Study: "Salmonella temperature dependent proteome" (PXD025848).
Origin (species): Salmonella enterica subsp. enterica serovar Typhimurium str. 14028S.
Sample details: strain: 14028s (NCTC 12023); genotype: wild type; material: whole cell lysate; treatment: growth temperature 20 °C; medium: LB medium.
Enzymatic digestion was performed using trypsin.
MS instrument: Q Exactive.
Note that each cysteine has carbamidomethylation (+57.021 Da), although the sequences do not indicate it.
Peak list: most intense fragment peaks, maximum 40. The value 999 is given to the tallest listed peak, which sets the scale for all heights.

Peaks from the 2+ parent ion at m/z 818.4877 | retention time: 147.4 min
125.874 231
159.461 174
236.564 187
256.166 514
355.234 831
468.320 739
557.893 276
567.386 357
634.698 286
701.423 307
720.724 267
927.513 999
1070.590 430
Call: [Carbamyl]-VLVLVAAPEGIAALEK
Estimated confidence: toss-up, 40%
Measured neutral mass: 1634.961 Da
Assigned peaks:
125.874 231 unknown
159.461 174 unknown
236.564 187 unknown
256.166 514 b2
355.234 831 b3
468.320 739 b4
557.893 276 unknown
567.386 357 b5
634.698 286 unknown
701.423 307 y7
720.724 267 unknown
927.513 999 y9
1070.590 430 unknown